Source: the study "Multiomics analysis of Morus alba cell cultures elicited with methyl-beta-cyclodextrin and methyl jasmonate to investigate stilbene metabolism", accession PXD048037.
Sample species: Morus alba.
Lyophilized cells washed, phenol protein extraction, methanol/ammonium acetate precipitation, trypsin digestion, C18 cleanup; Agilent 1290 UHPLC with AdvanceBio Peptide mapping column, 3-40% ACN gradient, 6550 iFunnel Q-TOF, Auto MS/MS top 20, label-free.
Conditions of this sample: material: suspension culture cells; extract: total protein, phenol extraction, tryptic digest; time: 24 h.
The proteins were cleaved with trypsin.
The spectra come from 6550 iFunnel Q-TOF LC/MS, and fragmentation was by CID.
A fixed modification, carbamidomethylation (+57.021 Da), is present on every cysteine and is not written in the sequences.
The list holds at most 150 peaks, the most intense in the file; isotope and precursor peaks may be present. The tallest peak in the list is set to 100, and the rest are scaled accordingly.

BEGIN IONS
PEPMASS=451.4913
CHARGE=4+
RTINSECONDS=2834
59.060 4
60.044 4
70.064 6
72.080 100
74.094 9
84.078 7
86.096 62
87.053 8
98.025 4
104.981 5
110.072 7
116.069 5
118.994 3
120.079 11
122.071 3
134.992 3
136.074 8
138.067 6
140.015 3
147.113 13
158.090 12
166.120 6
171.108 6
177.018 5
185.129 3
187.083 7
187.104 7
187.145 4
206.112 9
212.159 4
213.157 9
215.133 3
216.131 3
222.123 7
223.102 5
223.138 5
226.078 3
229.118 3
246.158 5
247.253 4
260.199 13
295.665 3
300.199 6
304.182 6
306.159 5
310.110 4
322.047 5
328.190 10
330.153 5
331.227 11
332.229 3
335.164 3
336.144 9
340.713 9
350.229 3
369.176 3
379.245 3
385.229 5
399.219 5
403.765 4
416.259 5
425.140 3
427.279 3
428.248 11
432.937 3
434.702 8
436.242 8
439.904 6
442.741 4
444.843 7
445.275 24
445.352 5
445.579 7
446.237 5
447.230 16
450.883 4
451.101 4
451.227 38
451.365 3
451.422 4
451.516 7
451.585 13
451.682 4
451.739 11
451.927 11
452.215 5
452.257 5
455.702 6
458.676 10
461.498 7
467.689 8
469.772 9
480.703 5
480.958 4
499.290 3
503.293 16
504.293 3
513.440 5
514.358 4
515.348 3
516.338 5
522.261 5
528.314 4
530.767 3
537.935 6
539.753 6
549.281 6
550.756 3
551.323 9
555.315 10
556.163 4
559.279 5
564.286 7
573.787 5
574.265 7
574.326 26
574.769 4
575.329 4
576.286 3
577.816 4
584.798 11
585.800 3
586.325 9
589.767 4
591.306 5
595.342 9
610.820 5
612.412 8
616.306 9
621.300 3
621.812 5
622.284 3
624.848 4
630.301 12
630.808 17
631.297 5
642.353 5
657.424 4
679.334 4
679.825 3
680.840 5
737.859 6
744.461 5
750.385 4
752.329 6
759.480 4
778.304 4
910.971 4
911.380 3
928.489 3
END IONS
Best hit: LVHGDLN(deam)DHGSLVNAIK - highly likely
Modifications: deamidation on N7
Elemental formula: C78H127N23O26
Calculated mass: 1801.9323 Da
Error: +2.1 ppm
Bonds covered: 12 of 16
Source protein: NmrA-like domain-containing protein (L484_018564, W9QRT5)
Residues: 161-177
Measured neutral mass: 1801.936 Da
Order not fixed by the main ion series: L1-V2, H3-D5, H9-G10
Peak annotations:
S immonium: 60.04
V immonium: 72.08
L/I immonium: 86.10
N immonium: 87.05
H immonium: 110.07
y1: 147.11
y3++: 166.12
b2: 213.16
y4++: 223.14
y2: 260.20
y3: 331.23
y3 isotope: 332.23
internal-N(deam)DHG: 425.14
y4-NH3: 428.25
y4: 445.28
parent-NH3++++: 447.23
y9++: 469.77
b5: 522.26
y11-NH3++: 576.29
y11++: 584.80
b12-H2O++: 621.30
b12++: 630.30
b12++ isotope: 630.81
y6: 657.42
b13++: 679.83
y7: 744.46
b7: 750.39